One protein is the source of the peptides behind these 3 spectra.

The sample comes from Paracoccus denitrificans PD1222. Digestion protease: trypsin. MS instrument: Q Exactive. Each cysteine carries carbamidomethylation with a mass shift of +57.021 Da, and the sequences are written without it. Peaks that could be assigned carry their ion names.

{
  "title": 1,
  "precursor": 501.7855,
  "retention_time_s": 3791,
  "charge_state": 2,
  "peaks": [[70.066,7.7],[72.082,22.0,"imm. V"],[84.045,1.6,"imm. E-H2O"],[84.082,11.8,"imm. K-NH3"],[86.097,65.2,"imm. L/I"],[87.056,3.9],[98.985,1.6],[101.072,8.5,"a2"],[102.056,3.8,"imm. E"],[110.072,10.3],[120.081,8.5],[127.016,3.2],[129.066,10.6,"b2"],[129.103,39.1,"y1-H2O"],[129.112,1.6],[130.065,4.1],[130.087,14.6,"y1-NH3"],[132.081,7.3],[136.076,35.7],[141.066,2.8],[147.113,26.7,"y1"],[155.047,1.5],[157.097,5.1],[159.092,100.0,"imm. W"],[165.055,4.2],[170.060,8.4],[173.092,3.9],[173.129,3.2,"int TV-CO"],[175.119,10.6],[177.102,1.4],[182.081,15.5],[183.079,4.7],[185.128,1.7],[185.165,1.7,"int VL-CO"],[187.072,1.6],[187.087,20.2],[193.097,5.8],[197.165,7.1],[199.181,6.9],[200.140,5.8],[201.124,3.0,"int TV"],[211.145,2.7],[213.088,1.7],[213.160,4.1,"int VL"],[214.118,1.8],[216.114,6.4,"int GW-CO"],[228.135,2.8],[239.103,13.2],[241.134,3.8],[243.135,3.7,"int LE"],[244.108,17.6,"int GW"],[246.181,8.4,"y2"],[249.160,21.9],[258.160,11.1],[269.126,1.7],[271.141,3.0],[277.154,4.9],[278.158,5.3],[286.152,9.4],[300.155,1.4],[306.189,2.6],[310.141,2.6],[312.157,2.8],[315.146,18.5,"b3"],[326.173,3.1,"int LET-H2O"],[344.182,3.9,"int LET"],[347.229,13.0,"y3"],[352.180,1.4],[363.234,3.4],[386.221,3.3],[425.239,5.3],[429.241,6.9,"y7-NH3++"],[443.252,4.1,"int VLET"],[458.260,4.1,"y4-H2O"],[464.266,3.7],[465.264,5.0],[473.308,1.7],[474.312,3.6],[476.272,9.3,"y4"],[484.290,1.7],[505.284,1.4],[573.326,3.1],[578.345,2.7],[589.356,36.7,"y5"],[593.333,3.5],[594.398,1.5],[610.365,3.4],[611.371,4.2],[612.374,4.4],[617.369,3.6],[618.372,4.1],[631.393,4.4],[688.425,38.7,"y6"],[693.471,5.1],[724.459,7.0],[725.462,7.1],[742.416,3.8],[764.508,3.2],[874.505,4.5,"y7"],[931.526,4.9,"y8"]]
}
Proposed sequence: AGWVLETVK
Probability correct: 99%

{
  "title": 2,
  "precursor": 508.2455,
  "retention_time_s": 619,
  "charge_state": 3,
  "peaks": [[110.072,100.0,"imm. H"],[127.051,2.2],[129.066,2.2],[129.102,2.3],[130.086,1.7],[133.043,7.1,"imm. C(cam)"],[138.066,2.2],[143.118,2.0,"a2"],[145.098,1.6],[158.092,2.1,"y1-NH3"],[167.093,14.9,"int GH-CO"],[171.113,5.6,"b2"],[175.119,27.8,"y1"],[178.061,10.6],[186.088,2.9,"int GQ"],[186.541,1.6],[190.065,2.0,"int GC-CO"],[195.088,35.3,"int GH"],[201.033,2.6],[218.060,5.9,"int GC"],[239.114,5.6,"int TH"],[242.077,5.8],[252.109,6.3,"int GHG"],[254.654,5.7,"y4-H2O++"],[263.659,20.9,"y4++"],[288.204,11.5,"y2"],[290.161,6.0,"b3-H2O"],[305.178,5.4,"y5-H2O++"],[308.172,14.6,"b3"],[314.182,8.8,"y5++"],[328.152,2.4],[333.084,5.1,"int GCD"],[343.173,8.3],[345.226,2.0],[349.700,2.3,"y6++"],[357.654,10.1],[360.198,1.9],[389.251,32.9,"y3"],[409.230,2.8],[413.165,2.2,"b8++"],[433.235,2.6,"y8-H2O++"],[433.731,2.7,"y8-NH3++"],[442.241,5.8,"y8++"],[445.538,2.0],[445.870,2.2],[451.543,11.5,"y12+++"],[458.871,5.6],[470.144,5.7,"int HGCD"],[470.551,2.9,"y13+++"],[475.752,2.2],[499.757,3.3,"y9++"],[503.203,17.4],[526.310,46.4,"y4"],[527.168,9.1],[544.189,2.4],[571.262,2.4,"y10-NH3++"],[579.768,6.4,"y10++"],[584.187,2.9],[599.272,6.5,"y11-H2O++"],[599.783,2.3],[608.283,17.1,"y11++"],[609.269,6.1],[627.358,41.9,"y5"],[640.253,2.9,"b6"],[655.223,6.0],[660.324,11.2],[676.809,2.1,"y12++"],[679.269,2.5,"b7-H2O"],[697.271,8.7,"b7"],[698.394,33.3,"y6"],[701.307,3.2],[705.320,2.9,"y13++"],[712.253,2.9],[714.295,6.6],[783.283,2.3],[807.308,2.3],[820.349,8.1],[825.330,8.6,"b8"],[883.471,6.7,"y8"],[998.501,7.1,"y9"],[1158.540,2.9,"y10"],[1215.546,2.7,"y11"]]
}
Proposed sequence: IGHGCDGQATHTLR
Probability correct: 99%

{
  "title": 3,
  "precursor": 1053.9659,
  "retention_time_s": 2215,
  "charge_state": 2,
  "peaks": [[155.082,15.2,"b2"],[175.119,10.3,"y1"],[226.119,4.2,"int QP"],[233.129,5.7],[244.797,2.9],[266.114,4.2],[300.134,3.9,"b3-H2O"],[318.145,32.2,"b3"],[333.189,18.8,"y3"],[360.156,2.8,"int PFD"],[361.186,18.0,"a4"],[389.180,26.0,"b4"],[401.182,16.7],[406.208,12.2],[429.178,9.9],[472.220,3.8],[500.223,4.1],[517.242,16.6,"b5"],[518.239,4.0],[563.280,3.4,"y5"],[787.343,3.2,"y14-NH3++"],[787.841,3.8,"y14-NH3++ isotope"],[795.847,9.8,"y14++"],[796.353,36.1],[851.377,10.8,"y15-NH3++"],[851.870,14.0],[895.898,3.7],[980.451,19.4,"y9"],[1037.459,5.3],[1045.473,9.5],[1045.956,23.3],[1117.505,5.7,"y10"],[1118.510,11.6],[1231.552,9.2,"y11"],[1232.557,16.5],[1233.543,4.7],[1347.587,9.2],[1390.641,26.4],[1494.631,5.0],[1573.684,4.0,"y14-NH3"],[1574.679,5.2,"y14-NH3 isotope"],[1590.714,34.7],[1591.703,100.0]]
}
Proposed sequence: GPYAQPFDNHGTQMTEGTR
Probability correct: 99%

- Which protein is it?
  YncI copper-binding domain-containing protein (Pden_4444, A1BAG4).

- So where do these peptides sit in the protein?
  IGHGCDGQATHTLR (48-61), AGWVLETVK (77-85), GPYAQPFDNHGTQMTEGTR (86-104).

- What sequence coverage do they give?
  Covered residues: 42/328 (13%).